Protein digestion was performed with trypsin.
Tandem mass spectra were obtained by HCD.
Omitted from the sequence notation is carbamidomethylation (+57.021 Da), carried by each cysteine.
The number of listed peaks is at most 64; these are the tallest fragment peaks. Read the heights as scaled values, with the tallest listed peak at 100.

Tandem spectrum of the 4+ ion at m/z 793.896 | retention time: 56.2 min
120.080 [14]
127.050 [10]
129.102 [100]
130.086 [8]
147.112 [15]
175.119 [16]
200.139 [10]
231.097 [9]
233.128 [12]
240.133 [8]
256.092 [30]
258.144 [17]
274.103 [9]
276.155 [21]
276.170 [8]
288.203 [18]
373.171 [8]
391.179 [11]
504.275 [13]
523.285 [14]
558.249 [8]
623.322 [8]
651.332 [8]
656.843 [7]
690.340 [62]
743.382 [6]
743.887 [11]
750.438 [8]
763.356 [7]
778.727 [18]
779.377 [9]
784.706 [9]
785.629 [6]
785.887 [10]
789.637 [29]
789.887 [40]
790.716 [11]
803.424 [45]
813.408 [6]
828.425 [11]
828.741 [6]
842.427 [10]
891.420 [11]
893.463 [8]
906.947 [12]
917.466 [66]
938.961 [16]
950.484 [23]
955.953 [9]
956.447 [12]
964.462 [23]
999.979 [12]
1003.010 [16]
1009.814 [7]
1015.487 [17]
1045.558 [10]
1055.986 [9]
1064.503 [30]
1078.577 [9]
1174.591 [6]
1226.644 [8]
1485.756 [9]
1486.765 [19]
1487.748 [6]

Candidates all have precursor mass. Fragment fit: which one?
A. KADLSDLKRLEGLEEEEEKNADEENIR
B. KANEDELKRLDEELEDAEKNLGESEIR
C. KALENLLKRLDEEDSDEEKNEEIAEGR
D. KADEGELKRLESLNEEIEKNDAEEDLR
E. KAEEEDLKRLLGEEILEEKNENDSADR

(B)

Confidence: firm, 99%
Annotated peaks: 917.47: y8; 690.34: y6; 803.42: y7; 789.89: prec-NH3++++ M+1; 256.09: internal-GES-H2O; 1064.50: b18++; 789.64: prec-NH3++++; 964.46: b16++; 288.20: y2; 258.14: internal-EK; 1015.49: y26+++; 175.12: y1; 523.29: y9++; 504.28: y4; 906.95: b15++; 956.45: b16-NH3++ M+1; 999.98: b17++; 790.72: b20+++; 200.14: b2; 842.43: b14++; 785.89: b13++; 1045.56: y9; 274.10: internal-GES; 955.95: b16-NH3++; 1055.99: b18-NH3++; 240.13: internal-EK-H2O; 558.25: b5; 623.32: y11++; 656.84: b11++; 1174.59: y10